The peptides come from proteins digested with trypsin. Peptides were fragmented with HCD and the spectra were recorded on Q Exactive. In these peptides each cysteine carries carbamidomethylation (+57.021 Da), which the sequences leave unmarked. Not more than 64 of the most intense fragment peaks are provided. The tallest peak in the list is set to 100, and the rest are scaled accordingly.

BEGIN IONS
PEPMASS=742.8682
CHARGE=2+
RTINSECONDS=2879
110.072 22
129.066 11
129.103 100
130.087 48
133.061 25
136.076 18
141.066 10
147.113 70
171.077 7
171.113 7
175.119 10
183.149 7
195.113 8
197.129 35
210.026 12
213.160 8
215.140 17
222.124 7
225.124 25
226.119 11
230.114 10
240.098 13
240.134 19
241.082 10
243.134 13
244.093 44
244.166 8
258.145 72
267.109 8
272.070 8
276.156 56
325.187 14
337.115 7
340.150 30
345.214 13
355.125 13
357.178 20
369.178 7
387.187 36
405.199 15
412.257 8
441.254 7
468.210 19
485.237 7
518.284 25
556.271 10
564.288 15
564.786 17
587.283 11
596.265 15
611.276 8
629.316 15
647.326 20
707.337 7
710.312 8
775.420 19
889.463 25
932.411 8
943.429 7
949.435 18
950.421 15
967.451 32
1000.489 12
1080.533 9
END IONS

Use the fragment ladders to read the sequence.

The precursor at m/z 742.8682 with charge 2+ has a neutral mass of 1483.722 Da.

For the y series, read from the C-terminus and start from water plus a proton (19.018):
y1 147.113: +128.095 = K
y2 276.156: +129.043 = E
y3 405.199: +129.043 = E
y4 518.284: +113.085 = L/I
y5 647.326: +129.042 = E
y6 775.420: +128.094 = K
y7 889.463: +114.043 = N
Spacing between the final y ion and MH+: 595.27 = residues left unassigned

b ladder as read from the N-terminus, with a proton (1.007) as the base:
b ion 225.124: +224.117 = residues left unassigned
b ion 340.150: +115.026 = D
b ion 468.210: +128.060 = Q
b ion 596.265: +128.055 = Q
b ion 710.312: +114.047 = N
b ion 967.451: +257.139 = a gap that may be E + K, or R + T (this step gives no order)
b ion 1080.533: +113.082 = L/I
From the last b ion to the whole peptide (MH+ - H2O): 386.19 = residues left unassigned

These singly charged ions give only part of the sequence: <224.117>DQQNKELEEK. Read L as L or I.

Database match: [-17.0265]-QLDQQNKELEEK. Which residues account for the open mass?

224.117 = [-17.0265]-QL (calculated 224.116)
The peptide's calculated mass is 1483.715 Da.

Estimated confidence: 99%
Assigned peaks: y1 +K (147.113), y2 +E (276.156), y3 +E (405.199), y4 +L (518.284), y5 +E (647.326), y6 +K (775.420), y7 +N (889.463), b2 +[-17.0265]-QL (225.124), b3 +D (340.150), b4 +Q (468.210), b5 +Q (596.265), b6 +N (710.312), b8 +KE (967.451), b9 +L (1080.533), y1-H2O (129.103), y1-NH3 (130.087), y2-H2O (258.145), y3-H2O (387.187), y5-H2O (629.316), y8-NH3 (1000.489), y9-H2O(2+) (564.288), y9-NH3(2+) (564.786), b8-H2O (949.435), b8-NH3 (950.421), a2 (197.129), int. EL-CO (215.140), int. EL (243.134), int. DQ (244.093), int. LDQ (357.178), int. LDQQ (485.237)